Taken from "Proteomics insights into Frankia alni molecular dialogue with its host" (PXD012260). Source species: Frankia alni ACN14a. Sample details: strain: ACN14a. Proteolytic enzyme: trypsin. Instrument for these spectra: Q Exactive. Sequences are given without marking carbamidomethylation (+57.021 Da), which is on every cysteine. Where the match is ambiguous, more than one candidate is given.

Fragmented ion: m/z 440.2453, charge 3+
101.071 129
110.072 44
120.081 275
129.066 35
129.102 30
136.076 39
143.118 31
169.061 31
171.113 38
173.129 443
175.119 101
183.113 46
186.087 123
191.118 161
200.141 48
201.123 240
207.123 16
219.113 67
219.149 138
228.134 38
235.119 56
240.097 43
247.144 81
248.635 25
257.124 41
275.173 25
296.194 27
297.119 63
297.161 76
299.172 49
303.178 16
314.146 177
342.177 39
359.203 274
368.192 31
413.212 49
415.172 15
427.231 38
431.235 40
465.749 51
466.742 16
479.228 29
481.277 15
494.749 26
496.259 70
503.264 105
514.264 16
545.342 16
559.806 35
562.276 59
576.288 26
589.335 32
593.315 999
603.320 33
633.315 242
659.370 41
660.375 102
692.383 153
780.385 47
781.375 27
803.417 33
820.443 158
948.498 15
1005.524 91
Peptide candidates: {"ISLGQQVPHPSR": "very high"}
Modifications: none; Monoisotopic mass: 1317.7153 Da; Precursor mass error: -1.0 ppm; Cleavages seen: 10 of 11; Protein: Oxidoreductase (FRAAL4779, Q0RGG7); Position in protein: 206-217; Measured neutral mass: 1317.714 Da
Marked peaks:
ion	m/z
y5	593.315
a2	173.129
y3	359.203
b2	201.123
internal GQQ	314.146
y7	820.443
y6	692.383
imm Q	101.071
internal GQ	186.087
y9(2+)	503.264
y1	175.119
y9	1005.524
y5(2+)	297.161
y4	496.259
internal PH	235.119
y8-H2O(2+)	465.749
internal GQQV	413.212
internal LGQ	299.172
internal QV-CO	200.141
b2-H2O	183.113
imm H	110.072
internal QQ	257.124
y3-NH3	342.177
internal LGQQ	427.231
internal QV	228.134
internal LG	171.113
y10(2+)	559.806
y7-NH3	803.417
y11(2+)	603.320
internal LG-CO	143.118
b3-H2O	296.194
y9-NH3(2+)	494.749
y5-NH3	576.288
y4(2+)	248.635
internal PH-CO	207.123
y8	948.498
b5-H2O	481.277